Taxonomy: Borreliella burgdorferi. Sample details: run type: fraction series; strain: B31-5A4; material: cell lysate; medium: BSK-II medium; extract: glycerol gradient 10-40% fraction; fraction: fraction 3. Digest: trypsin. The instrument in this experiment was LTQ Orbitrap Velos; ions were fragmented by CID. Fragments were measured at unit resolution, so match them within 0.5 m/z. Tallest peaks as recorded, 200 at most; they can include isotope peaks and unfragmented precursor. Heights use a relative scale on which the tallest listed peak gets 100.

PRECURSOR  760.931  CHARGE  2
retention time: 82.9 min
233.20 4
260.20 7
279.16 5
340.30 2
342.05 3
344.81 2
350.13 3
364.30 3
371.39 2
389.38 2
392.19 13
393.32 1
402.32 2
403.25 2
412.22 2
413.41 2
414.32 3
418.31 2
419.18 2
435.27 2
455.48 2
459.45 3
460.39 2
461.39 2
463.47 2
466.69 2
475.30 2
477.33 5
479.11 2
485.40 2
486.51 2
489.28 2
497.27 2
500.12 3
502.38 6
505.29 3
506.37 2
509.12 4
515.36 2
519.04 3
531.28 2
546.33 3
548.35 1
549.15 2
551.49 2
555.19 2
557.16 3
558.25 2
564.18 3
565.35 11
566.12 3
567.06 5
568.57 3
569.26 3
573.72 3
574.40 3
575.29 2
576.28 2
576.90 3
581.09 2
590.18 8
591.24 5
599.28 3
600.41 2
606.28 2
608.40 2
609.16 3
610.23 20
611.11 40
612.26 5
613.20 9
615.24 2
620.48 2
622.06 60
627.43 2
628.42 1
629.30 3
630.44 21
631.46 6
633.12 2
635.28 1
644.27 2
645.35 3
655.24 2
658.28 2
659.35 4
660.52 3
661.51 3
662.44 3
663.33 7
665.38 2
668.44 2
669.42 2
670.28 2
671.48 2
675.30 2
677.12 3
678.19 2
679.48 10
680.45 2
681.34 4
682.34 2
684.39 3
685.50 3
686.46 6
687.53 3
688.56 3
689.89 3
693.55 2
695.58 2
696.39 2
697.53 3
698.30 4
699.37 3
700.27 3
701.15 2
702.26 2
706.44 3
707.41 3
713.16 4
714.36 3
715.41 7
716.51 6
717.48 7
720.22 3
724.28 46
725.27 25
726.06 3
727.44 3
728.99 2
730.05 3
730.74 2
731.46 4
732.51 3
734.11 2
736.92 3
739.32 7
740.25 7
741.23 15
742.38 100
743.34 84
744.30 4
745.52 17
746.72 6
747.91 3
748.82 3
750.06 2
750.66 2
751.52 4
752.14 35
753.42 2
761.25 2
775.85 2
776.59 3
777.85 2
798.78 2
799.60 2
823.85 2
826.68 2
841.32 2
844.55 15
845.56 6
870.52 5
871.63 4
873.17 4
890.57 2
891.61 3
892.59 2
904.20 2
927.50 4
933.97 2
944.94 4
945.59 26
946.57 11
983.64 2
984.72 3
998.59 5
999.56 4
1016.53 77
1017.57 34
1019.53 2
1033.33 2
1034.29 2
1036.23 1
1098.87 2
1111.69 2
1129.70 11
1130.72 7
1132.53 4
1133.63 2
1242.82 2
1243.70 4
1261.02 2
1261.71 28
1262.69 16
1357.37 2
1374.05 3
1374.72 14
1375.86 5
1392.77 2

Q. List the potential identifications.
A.
#1 YDLIATVDKLELK, 0.99

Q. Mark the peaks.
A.
mz,ion
260.20,y2
279.16,b2
392.19,b3
393.32,b3 isotope
477.33,a4
502.38,y4
505.29,b4
565.35,y10^2
576.28,b5
622.06,y11^2
630.44,y5
631.46,y5 isotope
659.35,b6-H2O
679.48,y12^2
727.44,y6-H2O
745.52,y6
752.14,parent-H2O^2
844.55,y7
845.56,y7 isotope
945.59,y8
946.57,y8 isotope
998.59,y9-H2O
1016.53,y9
1017.57,y9 isotope
1019.53,b9
1111.69,y10-H2O
1129.70,y10
1130.72,y10 isotope
1242.82,y11
1243.70,b11-H2O
1261.71,b11
1262.69,b11 isotope
1374.72,b12
1375.86,b12 isotope

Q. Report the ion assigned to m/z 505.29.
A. Peak m/z 505.29 -> b4: the first 4 residues (YDLI), charge 1+.

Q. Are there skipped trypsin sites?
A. 1 altogether: after K9.

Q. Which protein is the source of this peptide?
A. Outer surface protein A (ospA, P0CL66), residues 52 to 64.

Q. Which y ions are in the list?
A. y2, y4, y5, y6, y7, y8, y9, y10, y11 and y12.